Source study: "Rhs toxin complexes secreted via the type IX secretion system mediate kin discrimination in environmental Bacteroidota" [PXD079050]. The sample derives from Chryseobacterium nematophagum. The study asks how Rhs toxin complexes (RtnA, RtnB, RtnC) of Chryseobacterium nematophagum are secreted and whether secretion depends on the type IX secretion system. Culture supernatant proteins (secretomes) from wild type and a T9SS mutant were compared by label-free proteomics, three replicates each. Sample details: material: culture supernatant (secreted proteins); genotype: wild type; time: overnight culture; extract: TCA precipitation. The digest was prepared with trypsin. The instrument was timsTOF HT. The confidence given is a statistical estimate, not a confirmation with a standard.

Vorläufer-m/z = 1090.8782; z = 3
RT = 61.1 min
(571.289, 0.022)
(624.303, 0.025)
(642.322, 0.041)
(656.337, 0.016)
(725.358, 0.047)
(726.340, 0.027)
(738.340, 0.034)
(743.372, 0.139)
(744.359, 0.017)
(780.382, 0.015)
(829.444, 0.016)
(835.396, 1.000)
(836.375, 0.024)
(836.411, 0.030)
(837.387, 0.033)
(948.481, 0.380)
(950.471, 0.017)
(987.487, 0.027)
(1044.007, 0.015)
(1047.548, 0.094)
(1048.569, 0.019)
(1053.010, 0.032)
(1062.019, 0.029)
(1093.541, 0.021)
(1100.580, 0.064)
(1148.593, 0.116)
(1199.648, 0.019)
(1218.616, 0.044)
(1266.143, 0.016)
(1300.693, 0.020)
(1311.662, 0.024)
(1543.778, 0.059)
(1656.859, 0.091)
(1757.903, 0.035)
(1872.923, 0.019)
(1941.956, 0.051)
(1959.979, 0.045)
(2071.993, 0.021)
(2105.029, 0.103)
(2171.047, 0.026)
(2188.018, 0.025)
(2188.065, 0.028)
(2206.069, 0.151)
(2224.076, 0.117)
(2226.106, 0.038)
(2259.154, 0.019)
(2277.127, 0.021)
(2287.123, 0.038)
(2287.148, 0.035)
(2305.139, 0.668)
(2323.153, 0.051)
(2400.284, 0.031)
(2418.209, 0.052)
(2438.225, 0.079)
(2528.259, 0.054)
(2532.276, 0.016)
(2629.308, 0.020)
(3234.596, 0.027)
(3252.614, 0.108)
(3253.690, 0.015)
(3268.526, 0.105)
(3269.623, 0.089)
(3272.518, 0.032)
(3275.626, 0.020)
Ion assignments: {"738.340": "y6", "835.396": "y7 +P", "948.481": "y8 +L", "1047.548": "y9 +V", "1148.593": "y10 +T", "1311.662": "y11 +Y", "656.337": "y11(2+)", "2071.993": "y18", "2171.047": "y19 +V", "2528.259": "y22 +PFI", "2629.308": "y23 +T", "571.289": "b7", "642.322": "b8 +A", "743.372": "b9 +T", "987.487": "b11 +PF", "1100.580": "b12 +I", "1199.648": "b13 +V", "1300.693": "b14 +T", "1543.778": "b16 +NE", "1656.859": "b17 +I", "1757.903": "b18 +T", "1872.923": "b19 +D", "1959.979": "b20 +S", "2224.076": "b22 +YT", "2323.153": "b23 +V", "624.303": "b8-H2O", "725.358": "b9-H2O", "726.340": "b9-NH3", "1941.956": "b20-H2O", "2105.029": "b21-H2O", "2206.069": "b22-H2O", "2305.139": "b23-H2O", "2418.209": "b24-H2O"}
Suggested sequence: GLGNGTAATPFIVTNEITDSYTVLPGDDYIR
Confidence: 99%
Modified residues: none | Theoretical neutral mass: 3269.6092 Da | Precursor error: +1.1 ppm | Bonds covered: 17 of 30